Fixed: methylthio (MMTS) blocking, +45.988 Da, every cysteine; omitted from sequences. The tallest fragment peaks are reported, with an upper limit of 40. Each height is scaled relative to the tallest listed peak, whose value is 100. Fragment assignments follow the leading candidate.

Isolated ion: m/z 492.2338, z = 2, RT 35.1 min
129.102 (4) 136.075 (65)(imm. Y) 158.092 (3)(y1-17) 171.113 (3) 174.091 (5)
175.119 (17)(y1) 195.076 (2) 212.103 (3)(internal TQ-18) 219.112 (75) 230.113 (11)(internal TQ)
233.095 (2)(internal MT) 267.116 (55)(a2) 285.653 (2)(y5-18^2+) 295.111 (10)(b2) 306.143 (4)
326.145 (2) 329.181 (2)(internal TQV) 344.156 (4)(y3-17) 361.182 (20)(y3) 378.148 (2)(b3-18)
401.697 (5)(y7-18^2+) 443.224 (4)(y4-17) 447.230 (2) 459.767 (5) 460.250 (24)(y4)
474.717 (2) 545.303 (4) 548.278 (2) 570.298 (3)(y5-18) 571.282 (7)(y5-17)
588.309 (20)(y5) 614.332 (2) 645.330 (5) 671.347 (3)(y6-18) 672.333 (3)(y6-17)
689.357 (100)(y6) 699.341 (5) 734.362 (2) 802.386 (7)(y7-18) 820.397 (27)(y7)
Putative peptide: YMTQVGER
Confidence: high
Molecular formula: C41H66N12O14S | Calculated mass: 982.4542 Da | Precursor mass error: -1.2 ppm | Explained intensity: 76% | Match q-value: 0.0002 | Precursor neutral mass: 982.453 Da | Order not shown by the fragments: G6-E7

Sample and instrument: Species of origin: Marchantia polymorpha. The proteins were cleaved with trypsin. Acquired on Orbitrap Exploris 480 with HCD.